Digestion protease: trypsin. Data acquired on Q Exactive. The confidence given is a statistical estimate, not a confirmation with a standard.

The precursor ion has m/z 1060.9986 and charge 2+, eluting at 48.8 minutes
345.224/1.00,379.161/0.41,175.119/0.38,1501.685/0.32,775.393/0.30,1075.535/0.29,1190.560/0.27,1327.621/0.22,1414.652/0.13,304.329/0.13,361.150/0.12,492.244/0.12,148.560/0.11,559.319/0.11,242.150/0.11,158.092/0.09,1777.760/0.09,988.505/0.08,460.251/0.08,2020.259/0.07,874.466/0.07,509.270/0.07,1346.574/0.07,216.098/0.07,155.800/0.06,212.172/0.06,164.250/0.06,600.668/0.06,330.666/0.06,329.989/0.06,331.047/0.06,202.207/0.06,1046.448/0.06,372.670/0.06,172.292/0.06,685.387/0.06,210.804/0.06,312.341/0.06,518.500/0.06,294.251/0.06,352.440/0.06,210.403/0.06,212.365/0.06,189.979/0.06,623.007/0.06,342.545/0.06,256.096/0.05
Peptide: YSQLQSSHDSNVSEVDGLR
Match probability: 99%
Other candidates: none
PTMs: none; Formula: C87H137N27O35; Theoretical neutral mass: 2119.9770 Da; Mass error: +2.6 ppm; Backbone bonds with an ion: 14 of 18
Fragment annotation: 158.092 y1-NH3, 175.119 y1, 216.098 internal SQ, 242.150 internal QL, 345.224 y3, 361.150 b3-H2O, 379.161 b3, 460.251 y4, 492.244 b4, 559.319 y5, 775.393 y7, 874.466 y8, 988.505 y9, 1046.448 b9, 1075.535 y10, 1190.560 y11, 1327.621 y12, 1414.652 y13, 1501.685 y14